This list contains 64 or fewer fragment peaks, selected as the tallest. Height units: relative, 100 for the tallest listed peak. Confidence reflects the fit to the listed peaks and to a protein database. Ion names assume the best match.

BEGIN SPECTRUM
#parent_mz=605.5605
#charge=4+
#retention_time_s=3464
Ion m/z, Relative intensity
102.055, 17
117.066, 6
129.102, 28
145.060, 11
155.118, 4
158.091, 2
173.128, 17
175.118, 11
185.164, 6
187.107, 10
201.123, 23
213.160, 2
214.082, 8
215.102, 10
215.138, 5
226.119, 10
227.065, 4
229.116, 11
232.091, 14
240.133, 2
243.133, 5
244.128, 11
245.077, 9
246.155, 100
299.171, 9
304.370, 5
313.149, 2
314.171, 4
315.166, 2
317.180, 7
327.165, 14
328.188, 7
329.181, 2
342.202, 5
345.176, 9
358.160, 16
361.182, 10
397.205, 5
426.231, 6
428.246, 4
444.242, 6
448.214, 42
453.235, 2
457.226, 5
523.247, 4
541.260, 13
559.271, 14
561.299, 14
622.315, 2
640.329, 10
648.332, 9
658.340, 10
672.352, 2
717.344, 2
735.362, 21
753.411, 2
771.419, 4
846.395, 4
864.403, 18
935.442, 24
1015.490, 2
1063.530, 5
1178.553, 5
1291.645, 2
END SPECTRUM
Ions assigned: y(1) 175.12; y(2) 246.16; y(3) 361.18; y(4) 448.21; y(5) 561.30; y(6) 648.33; y(7) 735.36; y(8) 864.40; y(9) 935.44; y(10) 1063.53; y(11) 1178.55; y(12) 1291.65; b(2) 145.06; b(3) 232.09; b(4) 345.18; b(5) 444.24; b(6) 559.27; b(7) 658.34; b(8) 771.42; b(10) 1015.49; y(1)-NH3 158.09; y(7)-H2O 717.34; y(8)-H2O 846.40; b(3)-H2O 214.08; b(4)-H2O 327.17; b(5)-H2O 426.23; b(6)-H2O 541.26; b(7)-H2O 640.33; b(8)-H2O 753.41; a(2) 117.07; a(4) 317.18; internal SI-CO 173.13; internal IV-CO 185.16; internal VD-CO 187.11; internal SI 201.12; internal IV 213.16; internal VD 215.10; internal LE-CO 215.14; internal ED-H2O 227.07; internal DL 229.12; internal LE 243.13; internal DK 244.13; internal ED 245.08; internal VDV 314.17; internal DKA 315.17; internal IVD 328.19; internal KAQ[Deamidated] 329.18; internal VLE 342.20; internal LED 358.16; internal LDKA 428.25; internal DVLE 457.23; imm(E) 102.06
Plausible peptides:
1. SGSIVDVLEDLLDKAQ[Deamidated]SSLSDAR, 0.98
PTMs: deamidation on Q16 | Chemical formula: C101H171N27O41 | Error: +0.1 ppm | Intensity explained: 89% | Bonds covered: 20 of 22 | Observed mass: 2418.213 Da | Order not shown by the fragments: S1-G2, E9-D10

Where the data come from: The biological material was derived from Prorocentrum donghaiense. The sample: material: cells (field phytoplankton); setting: coastal sea, dinoflagellate bloom area; extract: tryptic peptides, high-pH reversed-phase fraction. For digestion, trypsin was used. The instrument was Q Exactive HF, and the fragmentation method was HCD.